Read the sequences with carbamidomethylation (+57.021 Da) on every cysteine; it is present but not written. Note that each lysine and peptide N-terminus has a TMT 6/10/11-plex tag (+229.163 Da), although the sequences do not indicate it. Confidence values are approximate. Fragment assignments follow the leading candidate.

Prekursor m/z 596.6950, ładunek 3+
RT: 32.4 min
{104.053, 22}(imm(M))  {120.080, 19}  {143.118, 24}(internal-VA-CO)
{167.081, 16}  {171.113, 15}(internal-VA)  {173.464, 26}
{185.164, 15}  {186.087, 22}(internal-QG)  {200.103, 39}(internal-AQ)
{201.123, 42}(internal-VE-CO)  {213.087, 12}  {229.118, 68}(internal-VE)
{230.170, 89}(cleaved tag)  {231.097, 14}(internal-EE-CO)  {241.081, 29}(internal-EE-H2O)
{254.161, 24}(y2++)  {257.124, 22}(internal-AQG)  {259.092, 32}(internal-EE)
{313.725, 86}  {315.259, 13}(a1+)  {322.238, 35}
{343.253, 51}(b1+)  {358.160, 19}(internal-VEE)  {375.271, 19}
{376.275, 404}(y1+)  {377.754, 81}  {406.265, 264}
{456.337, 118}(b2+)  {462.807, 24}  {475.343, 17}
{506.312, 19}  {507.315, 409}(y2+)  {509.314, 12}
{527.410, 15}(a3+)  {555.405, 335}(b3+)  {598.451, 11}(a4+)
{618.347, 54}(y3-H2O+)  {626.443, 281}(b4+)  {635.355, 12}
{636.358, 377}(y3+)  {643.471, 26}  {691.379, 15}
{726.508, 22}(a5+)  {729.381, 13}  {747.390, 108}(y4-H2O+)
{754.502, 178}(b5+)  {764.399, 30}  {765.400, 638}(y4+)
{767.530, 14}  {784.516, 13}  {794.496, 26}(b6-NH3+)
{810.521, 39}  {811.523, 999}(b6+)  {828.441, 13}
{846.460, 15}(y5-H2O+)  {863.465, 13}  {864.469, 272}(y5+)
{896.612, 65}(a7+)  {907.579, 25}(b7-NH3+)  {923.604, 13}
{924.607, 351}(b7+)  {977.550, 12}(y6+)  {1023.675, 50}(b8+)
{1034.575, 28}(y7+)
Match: ILVAQGLVEEMK (very strong)
Mods: only the fixed ones; Formula: C75[13C]8H144N16[15N]2O22S; Mass error: -0.0 ppm; Share of listed intensity explained: 86%; Bonds covered: 11 of 11; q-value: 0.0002; From protein: O-methyltransferase-like protein (CTHT_0039970, G0S8Q5); Residues: 103-114; Precursor neutral mass: 1787.063 Da

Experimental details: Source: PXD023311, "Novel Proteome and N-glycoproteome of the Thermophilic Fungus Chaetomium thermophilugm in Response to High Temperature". The sample was obtained from Thermochaetoides thermophila. Sample conditions: strain: CGMCC 3.17990; material: mycelium; medium: CCM medium; time: 3 days growth; temperature: 30, 50 and 55 °C mixed in one TMT set; fraction: 9. Enzymatic digestion was performed using trypsin. Instrument: Q Exactive Plus; fragmentation: HCD.